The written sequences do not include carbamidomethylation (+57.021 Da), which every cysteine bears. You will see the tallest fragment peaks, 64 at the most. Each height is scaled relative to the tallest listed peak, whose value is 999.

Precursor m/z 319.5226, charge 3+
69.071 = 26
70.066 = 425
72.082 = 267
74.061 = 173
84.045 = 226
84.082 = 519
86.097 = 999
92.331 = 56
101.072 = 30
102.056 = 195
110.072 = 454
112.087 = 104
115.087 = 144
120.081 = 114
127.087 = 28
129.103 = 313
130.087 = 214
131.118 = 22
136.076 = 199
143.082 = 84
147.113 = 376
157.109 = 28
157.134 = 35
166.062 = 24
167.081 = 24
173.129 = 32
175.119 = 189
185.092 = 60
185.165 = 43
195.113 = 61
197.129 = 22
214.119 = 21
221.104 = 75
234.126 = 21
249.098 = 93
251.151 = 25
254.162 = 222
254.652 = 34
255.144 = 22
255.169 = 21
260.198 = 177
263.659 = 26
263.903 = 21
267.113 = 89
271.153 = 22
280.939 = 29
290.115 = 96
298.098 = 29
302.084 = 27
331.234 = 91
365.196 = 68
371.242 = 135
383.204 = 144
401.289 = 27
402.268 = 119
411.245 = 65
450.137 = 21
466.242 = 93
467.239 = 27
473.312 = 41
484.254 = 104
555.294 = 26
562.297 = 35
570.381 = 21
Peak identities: y1+ +K at 147.11; y1++ at 74.06; y2+ +L at 260.20; y3+ +A at 331.23; y4+ +A at 402.27; y5+ +A at 473.31; b2+ +RP at 254.16; b3+ +E at 383.20; b4+ +T at 484.25; b5+ +A at 555.29; y1-H2O+ at 129.10; y1-NH3+ at 130.09; b3-H2O+ at 365.20; b4-H2O+ at 466.24; AA-CO internal at 115.09; AA internal at 143.08; AAA internal at 214.12; imm P at 70.07; imm E-H2O at 84.05; imm K-NH3 at 84.08; imm L/I at 86.10; imm E at 102.06; imm R-NH3 at 112.09
Rank 1: RPETAAALK - very high
Mods: none
Molecular formula: C41H73N13O13
Calculated monoisotopic mass: 955.5451 Da
Precursor error: +0.9 ppm
Intensity explained: 65%
Measured neutral mass: 955.546 Da
Order not shown by the fragments: R1-P2

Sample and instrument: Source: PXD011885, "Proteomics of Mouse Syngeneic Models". organism=Mus musculus. Experimental condition: strain: F9; tumor type: teratocarcinoma; extract: membrane-enriched fraction. For digestion, trypsin was used. Run on Q Exactive, fragmented with HCD.